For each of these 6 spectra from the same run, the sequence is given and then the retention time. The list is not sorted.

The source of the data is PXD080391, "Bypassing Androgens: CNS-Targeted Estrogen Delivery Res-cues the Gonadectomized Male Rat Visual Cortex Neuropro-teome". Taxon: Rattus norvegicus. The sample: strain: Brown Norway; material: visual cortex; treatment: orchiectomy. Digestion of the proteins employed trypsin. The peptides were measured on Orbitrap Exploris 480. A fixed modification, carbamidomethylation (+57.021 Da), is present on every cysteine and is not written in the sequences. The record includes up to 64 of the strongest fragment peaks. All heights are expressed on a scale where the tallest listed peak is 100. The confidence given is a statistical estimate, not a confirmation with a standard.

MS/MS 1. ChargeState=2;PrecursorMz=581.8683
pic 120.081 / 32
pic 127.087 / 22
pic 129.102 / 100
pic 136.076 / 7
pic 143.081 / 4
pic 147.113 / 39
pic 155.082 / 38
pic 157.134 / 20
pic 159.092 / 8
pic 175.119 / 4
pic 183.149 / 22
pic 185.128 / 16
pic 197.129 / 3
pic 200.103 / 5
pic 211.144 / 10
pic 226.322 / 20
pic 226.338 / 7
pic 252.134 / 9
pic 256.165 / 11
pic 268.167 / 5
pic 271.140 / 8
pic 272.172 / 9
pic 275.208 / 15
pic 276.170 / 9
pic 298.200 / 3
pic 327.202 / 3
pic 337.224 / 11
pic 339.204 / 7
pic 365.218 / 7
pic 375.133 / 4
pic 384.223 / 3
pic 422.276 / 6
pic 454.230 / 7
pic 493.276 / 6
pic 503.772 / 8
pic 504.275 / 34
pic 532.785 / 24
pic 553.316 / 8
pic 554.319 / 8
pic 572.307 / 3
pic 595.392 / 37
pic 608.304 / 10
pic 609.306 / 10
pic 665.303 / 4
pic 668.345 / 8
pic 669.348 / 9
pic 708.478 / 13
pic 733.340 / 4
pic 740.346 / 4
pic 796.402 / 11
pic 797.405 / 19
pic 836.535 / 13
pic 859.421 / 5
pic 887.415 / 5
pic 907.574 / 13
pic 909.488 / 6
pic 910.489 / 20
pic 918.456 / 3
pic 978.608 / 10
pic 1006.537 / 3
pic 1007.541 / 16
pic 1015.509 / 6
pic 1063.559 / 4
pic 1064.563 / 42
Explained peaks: 175.119 (y1), 272.172 (y2), 595.392 (y5), 298.200 (y5 2+), 708.478 (y6), 836.535 (y7), 907.574 (y8), 978.608 (y9), 185.128 (b2), 256.165 (b3), 327.202 (b4), 157.134 (a2)
Rank 1: ALAAQLPLIPR - near certain, 99%
RT (min): 68.9

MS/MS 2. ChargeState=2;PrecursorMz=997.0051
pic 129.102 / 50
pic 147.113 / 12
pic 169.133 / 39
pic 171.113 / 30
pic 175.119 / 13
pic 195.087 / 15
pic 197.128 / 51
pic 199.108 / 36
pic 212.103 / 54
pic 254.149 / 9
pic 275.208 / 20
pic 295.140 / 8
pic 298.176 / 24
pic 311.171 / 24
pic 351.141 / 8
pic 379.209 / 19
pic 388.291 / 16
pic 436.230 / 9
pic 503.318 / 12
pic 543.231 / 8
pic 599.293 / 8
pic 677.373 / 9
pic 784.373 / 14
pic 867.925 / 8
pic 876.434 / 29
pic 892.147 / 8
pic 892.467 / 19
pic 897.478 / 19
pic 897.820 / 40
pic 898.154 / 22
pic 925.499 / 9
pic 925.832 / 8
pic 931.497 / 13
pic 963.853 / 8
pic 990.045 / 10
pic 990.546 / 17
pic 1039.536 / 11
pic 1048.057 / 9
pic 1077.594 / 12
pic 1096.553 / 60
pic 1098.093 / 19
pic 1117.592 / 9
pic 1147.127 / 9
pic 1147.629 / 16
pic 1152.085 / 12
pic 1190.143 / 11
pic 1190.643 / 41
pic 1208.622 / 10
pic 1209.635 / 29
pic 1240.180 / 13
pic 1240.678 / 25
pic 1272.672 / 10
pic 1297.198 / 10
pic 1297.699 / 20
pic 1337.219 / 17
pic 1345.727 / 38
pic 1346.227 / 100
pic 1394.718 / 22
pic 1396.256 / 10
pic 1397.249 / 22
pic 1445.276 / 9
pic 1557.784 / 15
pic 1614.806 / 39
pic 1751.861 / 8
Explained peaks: 175.119 (y1), 677.373 (y6), 892.467 (y8), 1039.536 (y9), 1096.553 (y10), 1209.635 (y11), 1394.718 (y13), 1557.784 (y14), 1614.806 (y15), 1751.861 (y16), 876.434 (y16 2+), 379.209 (b3), 436.230 (b4), 599.293 (b5), 784.373 (b7), 867.925 (y16-NH3 2+)
Rank 1: LQHGYNAIGFSQGGQFLR - near certain, 99%
RT (min): 61.5

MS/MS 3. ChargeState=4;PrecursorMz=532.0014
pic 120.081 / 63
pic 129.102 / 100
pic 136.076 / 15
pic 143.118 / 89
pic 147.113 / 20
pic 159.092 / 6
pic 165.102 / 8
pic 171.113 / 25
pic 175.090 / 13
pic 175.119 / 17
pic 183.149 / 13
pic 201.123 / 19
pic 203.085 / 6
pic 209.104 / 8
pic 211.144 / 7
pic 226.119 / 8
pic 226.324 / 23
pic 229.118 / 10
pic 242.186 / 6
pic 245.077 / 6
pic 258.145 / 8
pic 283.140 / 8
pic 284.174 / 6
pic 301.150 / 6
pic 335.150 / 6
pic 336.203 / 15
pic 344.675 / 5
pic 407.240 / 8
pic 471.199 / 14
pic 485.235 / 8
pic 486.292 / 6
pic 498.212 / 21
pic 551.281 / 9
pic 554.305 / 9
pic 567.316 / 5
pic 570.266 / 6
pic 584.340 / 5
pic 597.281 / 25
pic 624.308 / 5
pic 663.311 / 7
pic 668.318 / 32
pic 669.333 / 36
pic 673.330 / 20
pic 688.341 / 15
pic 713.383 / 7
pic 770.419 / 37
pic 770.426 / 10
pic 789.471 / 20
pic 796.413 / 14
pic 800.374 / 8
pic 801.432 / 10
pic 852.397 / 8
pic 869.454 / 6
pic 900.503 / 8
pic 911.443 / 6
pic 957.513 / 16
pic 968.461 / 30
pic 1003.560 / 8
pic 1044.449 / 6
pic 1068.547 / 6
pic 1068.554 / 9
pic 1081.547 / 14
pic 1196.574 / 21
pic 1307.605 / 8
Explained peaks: 175.119 (y1), 335.150 (y2), 498.212 (y3), 597.281 (y4), 668.318 (y5), 796.413 (y6), 911.443 (y7), 968.461 (y8), 1081.547 (y9), 1196.574 (y10), 663.311 (y11 2+), 336.203 (b3), 407.240 (b4), 554.305 (b5), 669.333 (b6), 800.374 (b7), 1044.449 (b9), 1307.605 (y11-H2O), 570.266 (b10-H2O 2+), 301.150 (internal-GDK), 471.199 (internal-HAFD), 120.081 (immonium F), 136.076 (immonium Y)
Rank 1: VVHAFDMEDLGDKAVYCR - near certain, 99%
RT (min): 60.6

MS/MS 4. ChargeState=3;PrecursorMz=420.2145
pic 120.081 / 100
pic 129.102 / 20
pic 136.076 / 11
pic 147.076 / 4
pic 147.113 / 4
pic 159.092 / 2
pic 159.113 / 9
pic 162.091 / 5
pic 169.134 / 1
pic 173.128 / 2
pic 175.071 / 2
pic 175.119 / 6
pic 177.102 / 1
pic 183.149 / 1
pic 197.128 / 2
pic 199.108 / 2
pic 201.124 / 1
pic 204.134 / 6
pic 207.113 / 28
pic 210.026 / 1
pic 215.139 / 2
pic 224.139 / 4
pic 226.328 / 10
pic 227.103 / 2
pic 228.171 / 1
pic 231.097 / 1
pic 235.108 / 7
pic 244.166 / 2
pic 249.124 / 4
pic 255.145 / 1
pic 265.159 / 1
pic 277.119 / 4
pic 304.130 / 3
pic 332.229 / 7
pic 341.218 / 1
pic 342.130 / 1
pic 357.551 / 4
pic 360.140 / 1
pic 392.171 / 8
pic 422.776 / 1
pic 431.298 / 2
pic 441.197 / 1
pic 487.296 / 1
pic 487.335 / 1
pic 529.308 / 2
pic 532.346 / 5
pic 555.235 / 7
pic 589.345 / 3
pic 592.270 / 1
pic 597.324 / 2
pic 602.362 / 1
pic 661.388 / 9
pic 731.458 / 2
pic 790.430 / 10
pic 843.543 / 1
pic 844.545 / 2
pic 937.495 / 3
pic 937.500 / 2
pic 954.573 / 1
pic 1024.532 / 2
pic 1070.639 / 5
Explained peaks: 147.113 (y1), 204.134 (y2), 332.229 (y3), 431.298 (y4), 532.346 (y5), 661.388 (y6), 790.430 (y7), 937.500 (y8), 1024.532 (y9), 235.108 (b2), 129.102 (y1-H2O), 304.130 (b3-H2O), 207.113 (a2), 147.076 (internal-SS-CO), 173.128 (internal-TV-CO), 175.071 (internal-SS), 201.124 (internal-TV), 228.171 (internal-VK), 231.097 (internal-ET), 249.124 (internal-FE-CO), 277.119 (internal-FE), 342.130 (internal-EET-H2O), 360.140 (internal-EET), 120.081 (immonium F)
Rank 1: FSSFEETVKGK - near certain, 99%
RT (min): 36.5

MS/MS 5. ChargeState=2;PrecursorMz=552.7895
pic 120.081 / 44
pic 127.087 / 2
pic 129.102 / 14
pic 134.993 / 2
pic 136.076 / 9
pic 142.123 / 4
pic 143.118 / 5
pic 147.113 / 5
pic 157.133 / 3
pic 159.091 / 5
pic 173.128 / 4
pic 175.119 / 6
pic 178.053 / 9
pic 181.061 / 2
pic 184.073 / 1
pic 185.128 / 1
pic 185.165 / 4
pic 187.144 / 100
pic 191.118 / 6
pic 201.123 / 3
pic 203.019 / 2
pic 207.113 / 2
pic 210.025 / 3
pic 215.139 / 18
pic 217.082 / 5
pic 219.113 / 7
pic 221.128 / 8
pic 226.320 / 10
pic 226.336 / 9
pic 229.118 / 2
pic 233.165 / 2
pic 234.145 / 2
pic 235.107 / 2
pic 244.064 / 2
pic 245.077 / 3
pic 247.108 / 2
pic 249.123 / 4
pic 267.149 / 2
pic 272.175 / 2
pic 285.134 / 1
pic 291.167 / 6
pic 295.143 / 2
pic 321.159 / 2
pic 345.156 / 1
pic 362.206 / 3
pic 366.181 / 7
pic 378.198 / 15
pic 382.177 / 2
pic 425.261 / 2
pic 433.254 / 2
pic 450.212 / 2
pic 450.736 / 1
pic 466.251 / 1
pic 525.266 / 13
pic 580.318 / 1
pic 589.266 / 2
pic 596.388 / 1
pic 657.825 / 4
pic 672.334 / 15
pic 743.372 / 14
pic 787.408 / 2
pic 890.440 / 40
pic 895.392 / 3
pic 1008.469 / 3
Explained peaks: 147.113 (y1), 234.145 (y2), 291.167 (y3), 378.198 (y4), 525.266 (y5), 672.334 (y6), 743.372 (y7), 890.440 (y8), 215.139 (b2), 362.206 (b3), 580.318 (b5), 129.102 (y1-H2O), 187.144 (a2), 191.118 (internal-FA-CO), 207.113 (internal-FS-CO), 219.113 (internal-FA), 235.107 (internal-FS), 267.149 (internal-FF-CO), 295.143 (internal-FF), 366.181 (internal-FAF), 382.177 (internal-FFS), 120.081 (immonium F)
Rank 1: TIFAFFSGSK - near certain, 99%
RT (min): 77.1

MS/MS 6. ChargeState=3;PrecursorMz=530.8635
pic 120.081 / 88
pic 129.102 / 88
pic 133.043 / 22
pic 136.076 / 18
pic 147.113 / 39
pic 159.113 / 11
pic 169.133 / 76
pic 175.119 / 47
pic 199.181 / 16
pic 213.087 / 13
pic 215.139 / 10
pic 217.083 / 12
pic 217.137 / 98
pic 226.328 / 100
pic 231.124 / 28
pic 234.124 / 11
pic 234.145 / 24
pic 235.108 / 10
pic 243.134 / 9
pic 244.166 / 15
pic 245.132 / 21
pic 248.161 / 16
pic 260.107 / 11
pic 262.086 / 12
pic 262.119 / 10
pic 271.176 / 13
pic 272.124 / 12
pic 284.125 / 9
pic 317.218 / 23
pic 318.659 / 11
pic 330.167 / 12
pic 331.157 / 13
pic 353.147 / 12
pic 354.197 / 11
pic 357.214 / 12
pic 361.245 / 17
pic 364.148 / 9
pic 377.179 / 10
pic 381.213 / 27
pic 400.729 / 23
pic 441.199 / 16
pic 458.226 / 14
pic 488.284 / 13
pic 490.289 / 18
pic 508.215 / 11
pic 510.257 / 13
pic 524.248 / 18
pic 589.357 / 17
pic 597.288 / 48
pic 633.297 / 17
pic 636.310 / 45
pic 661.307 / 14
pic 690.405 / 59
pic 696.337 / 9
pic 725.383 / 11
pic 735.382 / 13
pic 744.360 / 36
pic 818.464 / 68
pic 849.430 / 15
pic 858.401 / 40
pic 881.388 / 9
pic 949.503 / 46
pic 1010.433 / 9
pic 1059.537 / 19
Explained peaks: 175.119 (y1), 377.179 (y3), 524.248 (y4), 661.307 (y5), 331.157 (y5 2+), 881.388 (y7), 441.199 (y7 2+), 1010.433 (y8), 133.043 (a1), 262.086 (a2), 120.081 (immonium F), 136.076 (immonium Y)
Rank 1: CECMEGYHFSDR - near certain, 99%
Further peaks fit a co-eluting peptide: KHPDASVNFSEFSK (3+), giving 147.113 (y1), 234.145 (y2), 381.213 (y3), 510.257 (y4), 597.288 (y5), 636.310 (b6), 735.382 (b7), 744.360 (y6), 858.401 (y7)
RT (min): 40.4